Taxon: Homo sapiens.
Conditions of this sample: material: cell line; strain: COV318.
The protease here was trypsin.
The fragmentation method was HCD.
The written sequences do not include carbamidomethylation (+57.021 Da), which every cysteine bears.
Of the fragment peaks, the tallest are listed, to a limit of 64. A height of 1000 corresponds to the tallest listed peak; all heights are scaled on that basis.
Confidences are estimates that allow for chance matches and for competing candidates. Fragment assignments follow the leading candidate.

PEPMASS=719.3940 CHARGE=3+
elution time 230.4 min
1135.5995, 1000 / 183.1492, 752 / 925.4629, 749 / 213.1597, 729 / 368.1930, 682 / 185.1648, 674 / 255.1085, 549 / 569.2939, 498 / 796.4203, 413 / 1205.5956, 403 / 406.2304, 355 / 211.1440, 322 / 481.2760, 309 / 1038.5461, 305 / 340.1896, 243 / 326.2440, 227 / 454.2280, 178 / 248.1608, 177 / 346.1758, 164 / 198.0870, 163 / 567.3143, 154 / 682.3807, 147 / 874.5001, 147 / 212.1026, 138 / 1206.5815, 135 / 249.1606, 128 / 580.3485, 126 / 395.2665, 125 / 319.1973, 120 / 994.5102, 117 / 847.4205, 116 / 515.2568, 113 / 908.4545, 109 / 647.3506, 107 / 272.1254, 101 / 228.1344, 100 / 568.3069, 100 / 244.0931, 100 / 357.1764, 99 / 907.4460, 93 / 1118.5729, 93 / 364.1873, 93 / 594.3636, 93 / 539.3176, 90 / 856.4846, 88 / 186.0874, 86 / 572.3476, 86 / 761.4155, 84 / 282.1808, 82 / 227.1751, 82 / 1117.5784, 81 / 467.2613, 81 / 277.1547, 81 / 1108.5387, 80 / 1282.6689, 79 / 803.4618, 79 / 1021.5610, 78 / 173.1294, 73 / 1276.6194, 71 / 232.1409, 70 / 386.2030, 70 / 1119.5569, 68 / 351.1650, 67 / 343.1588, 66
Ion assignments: 1135.5995 y_10 | 183.1492 internal PI-CO | 925.4629 y_8 | 213.1597 b_2 | 185.1648 a_2 | 569.2939 y_5 | 796.4203 y_7 | 406.2304 y_4 | 211.1440 internal PI | 1038.5461 y_9 | 340.1896 internal PIE | 326.2440 b_3 | 454.2280 y_8-H2O^2 | 248.1608 y_2 | 346.1758 internal LYS-H2O | 567.3143 internal PIENI | 682.3807 y_6 | 874.5001 b_9 | 249.1606 internal LY-CO | 319.1973 y_3 | 228.1344 internal NI | 568.3069 y_10^2 | 244.0931 internal EN | 357.1764 internal IEN | 907.4460 y_8-H2O | 1118.5729 y_10-NH3 | 364.1873 internal LYS | 186.0874 internal GGA | 227.1751 internal LL | 277.1547 internal LY | 1282.6689 y_11 | 803.4618 b_8
Rank 1: VLLYSLGGAFPIENIYSATK
Confidence in the match: confident
Elemental formula: C102H158N22O29; Monoisotopic mass: 2155.1565 Da; Backbone bonds with an ion: 13 of 19; Order taken from the database: V1-L2, Y4-G8, T19-K20